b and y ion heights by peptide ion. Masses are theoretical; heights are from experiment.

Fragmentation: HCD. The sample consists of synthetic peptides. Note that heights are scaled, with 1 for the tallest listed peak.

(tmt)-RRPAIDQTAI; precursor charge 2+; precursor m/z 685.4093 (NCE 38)
* moz = 132.102; int = 0.01; label = y1
* moz = 203.139; int = 0.02; label = y2
* moz = 386.271; int = 0.02; label = b1
* moz = 412.277; int = 0.04; label = b5^2
* moz = 469.790; int = 1.00; label = b6^2
* moz = 533.820; int = 0.05; label = b7^2
* moz = 542.372; int = 0.04; label = b2
* moz = 584.343; int = 0.05; label = b8^2
* moz = 619.862; int = 0.07; label = b9^2
* moz = 828.446; int = 0.01; label = y8
* moz = 938.573; int = 0.02; label = b6
* moz = 984.547; int = 0.01; label = y9

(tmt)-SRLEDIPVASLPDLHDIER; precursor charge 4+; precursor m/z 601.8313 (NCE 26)
* moz = 175.119; int = 0.07; label = y1
* moz = 335.169; int = 0.20; label = y5^2
* moz = 391.711; int = 0.47; label = y6^2
* moz = 415.732; int = 0.27; label = b5^2
* moz = 472.274; int = 0.20; label = b6^2
* moz = 497.751; int = 0.93; label = y8^2
* moz = 532.273; int = 0.20; label = y4
* moz = 554.293; int = 0.07; label = y9^2
* moz = 570.335; int = 0.20; label = b8^2
* moz = 605.853; int = 0.33; label = b9^2
* moz = 625.018; int = 0.13; label = b15^3
* moz = 649.369; int = 1.00; label = b10^2
* moz = 663.360; int = 0.13; label = b16^3
* moz = 669.331; int = 0.20; label = y5
* moz = 705.911; int = 0.60; label = b11^2
* moz = 731.388; int = 0.07; label = y13^2
* moz = 782.416; int = 0.07; label = y6
* moz = 787.930; int = 0.07; label = y14^2
* moz = 811.951; int = 0.60; label = b13^2
* moz = 868.493; int = 0.13; label = b14^2
* moz = 897.442; int = 0.07; label = y7
* moz = 994.495; int = 0.60; label = y8

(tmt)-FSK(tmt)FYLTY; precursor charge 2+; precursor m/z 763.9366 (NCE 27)
* moz = 283.129; int = 0.07; label = y2
* moz = 377.239; int = 0.08; label = b1
* moz = 464.271; int = 0.02; label = b2
* moz = 484.802; int = 0.12; label = b4^2
* moz = 566.334; int = 0.49; label = b5^2
* moz = 622.876; int = 1.00; label = b6^2
* moz = 673.400; int = 1.00; label = b7^2
* moz = 821.529; int = 0.02; label = b3
* moz = 968.597; int = 0.03; label = b4
* moz = 1063.603; int = 0.02; label = y6
* moz = 1131.660; int = 0.04; label = b5
* moz = 1150.635; int = 0.08; label = y7
* moz = 1244.744; int = 0.04; label = b6

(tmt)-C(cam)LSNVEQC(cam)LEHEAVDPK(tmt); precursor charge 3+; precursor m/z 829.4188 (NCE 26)
* moz = 376.276; int = 0.10; label = y1
* moz = 390.201; int = 0.02; label = b1
* moz = 473.328; int = 1.00; label = y2
* moz = 503.285; int = 0.02; label = b2
* moz = 512.785; int = 0.17; label = y7^2
* moz = 577.306; int = 0.03; label = y8^2
* moz = 588.355; int = 0.14; label = y3
* moz = 633.848; int = 0.03; label = y9^2
* moz = 687.424; int = 0.09; label = y4
* moz = 704.360; int = 0.04; label = b4
* moz = 713.864; int = 0.03; label = y10^2
* moz = 758.461; int = 0.20; label = y5
* moz = 777.893; int = 0.03; label = y11^2
* moz = 800.376; int = 0.20; label = b11^2
* moz = 803.428; int = 0.09; label = b5
* moz = 842.414; int = 0.02; label = y12^2
* moz = 864.898; int = 0.43; label = b12^2
* moz = 887.504; int = 0.14; label = y6
* moz = 900.416; int = 0.30; label = b13^2
* moz = 932.471; int = 0.10; label = b6
* moz = 948.970; int = 0.02; label = y14^2
* moz = 949.951; int = 0.22; label = b14^2
* moz = 1007.464; int = 0.94; label = b15^2
* moz = 1024.562; int = 0.08; label = y7
* moz = 1060.529; int = 0.05; label = b7
* moz = 1153.605; int = 0.03; label = y8
* moz = 1220.560; int = 0.04; label = b8
* moz = 1333.644; int = 0.04; label = b9
* moz = 1462.687; int = 0.11; label = b10

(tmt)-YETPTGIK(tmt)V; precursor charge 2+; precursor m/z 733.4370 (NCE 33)
* moz = 393.234; int = 0.63; label = b1
* moz = 422.279; int = 0.05; label = y6^2
* moz = 472.803; int = 0.02; label = y7^2
* moz = 475.344; int = 0.53; label = y2
* moz = 522.276; int = 1.00; label = b2
* moz = 588.428; int = 0.09; label = y3
* moz = 623.324; int = 0.95; label = b3
* moz = 645.450; int = 0.22; label = y4
* moz = 674.897; int = 0.92; label = b8^2
* moz = 720.377; int = 0.01; label = b4
* moz = 746.497; int = 0.08; label = y5
* moz = 821.424; int = 0.08; label = b5
* moz = 843.550; int = 0.89; label = y6
* moz = 878.446; int = 0.09; label = b6
* moz = 944.598; int = 0.33; label = y7
* moz = 991.530; int = 0.14; label = b7
* moz = 1073.640; int = 0.25; label = y8

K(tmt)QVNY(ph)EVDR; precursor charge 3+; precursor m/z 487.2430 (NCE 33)
* moz = 175.119; int = 0.30; label = y1
* moz = 243.666; int = 0.07; label = b2^2
* moz = 290.146; int = 0.14; label = y2
* moz = 293.200; int = 0.02; label = b3^2
* moz = 389.214; int = 0.16; label = y3
* moz = 438.168; int = 0.10; label = y6^2
* moz = 471.736; int = 0.04; label = b5^2
* moz = 486.324; int = 1.00; label = b2
* moz = 487.703; int = 0.05; label = y7^2
* moz = 518.257; int = 0.19; label = y4
* moz = 585.392; int = 0.13; label = b3
* moz = 761.287; int = 0.36; label = y5
* moz = 875.329; int = 0.53; label = y6
* moz = 974.398; int = 0.13; label = y7

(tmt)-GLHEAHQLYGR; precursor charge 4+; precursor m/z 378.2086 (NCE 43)
* moz = 175.119; int = 0.41; label = y1
* moz = 198.106; int = 0.01; label = y3^2
* moz = 232.140; int = 0.36; label = y2
* moz = 269.171; int = 0.33; label = b3^2
* moz = 287.192; int = 1.00; label = b1
* moz = 333.692; int = 0.22; label = b4^2
* moz = 369.211; int = 0.07; label = b5^2
* moz = 395.204; int = 0.56; label = y3
* moz = 400.276; int = 0.96; label = b2
* moz = 508.288; int = 0.18; label = y4
* moz = 537.335; int = 0.39; label = b3
* moz = 636.346; int = 0.10; label = y5
* moz = 666.377; int = 0.43; label = b4
* moz = 737.414; int = 0.16; label = b5
* moz = 773.405; int = 0.02; label = y6

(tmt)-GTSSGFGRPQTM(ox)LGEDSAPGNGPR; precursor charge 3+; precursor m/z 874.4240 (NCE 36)
* moz = 490.262; int = 0.36; label = b8^2
* moz = 597.310; int = 0.27; label = y6
* moz = 619.325; int = 0.18; label = b5
* moz = 668.347; int = 0.09; label = y7
* moz = 755.379; int = 1.00; label = y8
* moz = 766.393; int = 0.18; label = b6
* moz = 870.406; int = 0.18; label = y9
* moz = 933.946; int = 0.27; label = b16^2
* moz = 977.462; int = 0.09; label = b17^2
* moz = 999.449; int = 0.09; label = y10
* moz = 1012.981; int = 0.18; label = b18^2
* moz = 1056.470; int = 0.36; label = y11
* moz = 1169.555; int = 0.18; label = y12

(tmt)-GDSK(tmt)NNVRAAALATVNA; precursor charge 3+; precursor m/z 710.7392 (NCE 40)
* moz = 204.098; int = 0.44; label = y2
* moz = 287.192; int = 0.05; label = b1
* moz = 303.166; int = 0.04; label = y3
* moz = 402.219; int = 0.40; label = b2
* moz = 423.758; int = 0.02; label = b4^2
* moz = 480.779; int = 0.04; label = b5^2
* moz = 537.801; int = 0.16; label = b6^2
* moz = 587.335; int = 0.12; label = b7^2
* moz = 665.386; int = 0.13; label = b8^2
* moz = 700.904; int = 0.08; label = b9^2
* moz = 736.423; int = 0.30; label = b10^2
* moz = 771.941; int = 0.79; label = b11^2
* moz = 821.484; int = 0.06; label = y14^2
* moz = 828.483; int = 1.00; label = b12^2
* moz = 864.002; int = 0.94; label = b13^2
* moz = 865.000; int = 0.12; label = y15^2
* moz = 914.526; int = 0.38; label = b14^2
* moz = 960.551; int = 0.03; label = b5
* moz = 1074.594; int = 0.03; label = b6

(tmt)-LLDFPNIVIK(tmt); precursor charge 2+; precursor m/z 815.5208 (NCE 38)
* moz = 343.254; int = 0.42; label = b1
* moz = 376.276; int = 0.47; label = y1
* moz = 456.338; int = 0.18; label = b2
* moz = 489.360; int = 0.31; label = y2
* moz = 571.365; int = 1.00; label = b3
* moz = 588.428; int = 0.20; label = y3
* moz = 701.512; int = 0.05; label = y4
* moz = 718.434; int = 0.24; label = b4
* moz = 912.608; int = 0.22; label = y6
* moz = 929.529; int = 0.09; label = b6
* moz = 1042.613; int = 0.08; label = b7
* moz = 1059.676; int = 0.12; label = y7
* moz = 1141.682; int = 0.06; label = b8
* moz = 1174.703; int = 0.04; label = y8
* moz = 1254.766; int = 0.02; label = b9
* moz = 1287.787; int = 0.03; label = y9

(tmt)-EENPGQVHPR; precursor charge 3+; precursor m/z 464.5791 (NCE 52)
* moz = 175.119; int = 0.94; label = y1
* moz = 205.119; int = 0.05; label = y3^2
* moz = 272.172; int = 0.84; label = y2
* moz = 359.213; int = 0.89; label = b1
* moz = 409.231; int = 0.19; label = y3
* moz = 488.255; int = 1.00; label = b2
* moz = 508.299; int = 0.16; label = y4
* moz = 602.298; int = 0.74; label = b3
* moz = 636.358; int = 0.10; label = y5
* moz = 693.379; int = 0.13; label = y6
* moz = 790.432; int = 0.06; label = y7

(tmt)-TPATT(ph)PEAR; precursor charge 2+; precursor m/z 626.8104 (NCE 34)
* moz = 175.119; int = 0.18; label = y1
* moz = 246.156; int = 0.46; label = y2
* moz = 331.218; int = 0.42; label = b1
* moz = 472.251; int = 1.00; label = y4
* moz = 499.308; int = 0.05; label = b3
* moz = 600.355; int = 0.05; label = b4
* moz = 922.403; int = 0.08; label = y8
* moz = 1007.465; int = 0.03; label = b7
* moz = 1078.502; int = 0.02; label = b8

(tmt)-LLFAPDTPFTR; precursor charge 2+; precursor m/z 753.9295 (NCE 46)
* moz = 175.119; int = 0.49; label = y1
* moz = 276.167; int = 0.09; label = y2
* moz = 343.254; int = 1.00; label = b1
* moz = 423.235; int = 0.03; label = y3
* moz = 456.338; int = 0.68; label = b2
* moz = 520.288; int = 0.25; label = y4
* moz = 603.407; int = 0.47; label = b3
* moz = 621.336; int = 0.50; label = y5
* moz = 674.444; int = 0.30; label = b4
* moz = 736.362; int = 0.01; label = y6
* moz = 833.415; int = 0.04; label = y7
* moz = 886.524; int = 0.09; label = b6
* moz = 904.452; int = 0.03; label = y8
* moz = 987.571; int = 0.02; label = b7
* moz = 1051.521; int = 0.03; label = y9
* moz = 1164.605; int = 0.02; label = y10

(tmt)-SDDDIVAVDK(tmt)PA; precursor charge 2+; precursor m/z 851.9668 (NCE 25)
* moz = 432.229; int = 0.15; label = b2
* moz = 544.366; int = 0.83; label = y3
* moz = 547.256; int = 0.21; label = b3
* moz = 659.393; int = 0.09; label = y4
* moz = 662.283; int = 0.38; label = b4
* moz = 758.461; int = 0.10; label = y5
* moz = 758.917; int = 1.00; label = b10^2
* moz = 775.367; int = 0.12; label = b5
* moz = 807.443; int = 0.09; label = b11^2
* moz = 829.498; int = 0.16; label = y6
* moz = 874.436; int = 0.14; label = b6
* moz = 945.473; int = 0.06; label = b7
* moz = 1041.651; int = 0.19; label = y8
* moz = 1044.541; int = 0.09; label = b8
* moz = 1156.677; int = 0.13; label = y9
* moz = 1159.568; int = 0.68; label = b9
* moz = 1271.704; int = 0.07; label = y10